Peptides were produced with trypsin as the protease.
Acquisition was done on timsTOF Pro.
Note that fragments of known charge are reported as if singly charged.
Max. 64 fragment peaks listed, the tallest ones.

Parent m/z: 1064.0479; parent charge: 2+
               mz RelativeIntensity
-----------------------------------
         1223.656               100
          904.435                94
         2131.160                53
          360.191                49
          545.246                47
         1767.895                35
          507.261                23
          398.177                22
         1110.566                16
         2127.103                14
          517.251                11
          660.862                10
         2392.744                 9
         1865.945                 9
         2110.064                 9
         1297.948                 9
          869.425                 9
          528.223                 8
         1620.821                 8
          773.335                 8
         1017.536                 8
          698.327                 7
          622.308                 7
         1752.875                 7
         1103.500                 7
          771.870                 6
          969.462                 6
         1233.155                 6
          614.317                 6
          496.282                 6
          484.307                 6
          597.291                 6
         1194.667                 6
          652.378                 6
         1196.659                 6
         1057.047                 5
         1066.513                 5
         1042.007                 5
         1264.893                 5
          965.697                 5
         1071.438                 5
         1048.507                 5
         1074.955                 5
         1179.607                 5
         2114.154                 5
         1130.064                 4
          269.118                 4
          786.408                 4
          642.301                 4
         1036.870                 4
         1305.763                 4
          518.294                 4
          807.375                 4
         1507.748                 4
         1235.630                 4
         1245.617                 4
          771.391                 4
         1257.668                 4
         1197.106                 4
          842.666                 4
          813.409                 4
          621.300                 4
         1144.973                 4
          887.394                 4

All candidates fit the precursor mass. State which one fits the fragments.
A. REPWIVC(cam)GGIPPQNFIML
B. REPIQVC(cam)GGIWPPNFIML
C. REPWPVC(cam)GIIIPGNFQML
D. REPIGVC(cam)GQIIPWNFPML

Choose D, REPIGVC(cam)GQIIPWNFPML.

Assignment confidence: very strong, 99%
Assigned peaks:
360.191	y3
507.261	y4
621.300	y5
807.375	y6
904.435	y7
1017.536	y8
496.282	b4
652.378	b6
869.425	b8
1110.566	b10
1223.656	b11
660.862	b12 2+
1620.821	b14
1767.895	b15
887.394	y7-NH3
269.118	b2-NH3
398.177	internal PWN
545.246	internal PWNF
642.301	internal PWNFP
773.335	internal PWNFPM